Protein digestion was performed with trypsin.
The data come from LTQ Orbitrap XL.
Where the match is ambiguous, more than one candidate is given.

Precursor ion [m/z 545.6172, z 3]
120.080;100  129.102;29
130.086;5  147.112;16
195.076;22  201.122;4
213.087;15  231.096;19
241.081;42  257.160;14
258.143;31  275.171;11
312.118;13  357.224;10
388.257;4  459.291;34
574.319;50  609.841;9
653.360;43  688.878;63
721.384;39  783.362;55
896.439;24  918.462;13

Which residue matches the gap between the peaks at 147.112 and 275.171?
Measured gap 128.059 versus residue mass 128.059: a match to glutamine (Q).

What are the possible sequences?
1. EEASLRDIFDALQK (confident, 99%)

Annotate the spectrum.
120.080 is imm(F) | 129.102 is y1-H2O | 130.086 is y1-NH3 | 147.112 is y1 | 201.122 is internal-SL | 231.096 is a2 | 241.081 is b2-H2O | 257.160 is y2-H2O | 258.143 is y2-NH3 | 275.171 is y2 | 312.118 is b3-H2O | 357.224 is internal-SLR | 388.257 is y3 | 459.291 is y4 | 574.319 is y5 | 609.841 is y10^2 | 653.360 is y11^2 | 688.878 is y12^2 | 721.384 is y6 | 783.362 is b7-H2O | 896.439 is b8-H2O

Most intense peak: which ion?
Identity of m/z 120.080: imm(F) - the immonium ion of phenylalanine.

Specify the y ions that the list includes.
y1, y2, y3, y4, y5, y6, y10, y11 and y12.

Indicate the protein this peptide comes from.
2-oxoglutarate dehydrogenase E1 component (sucA, Q88FA9), residues 153 to 166.

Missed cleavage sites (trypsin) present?
Missed cleavages: 1; C-terminal to R6.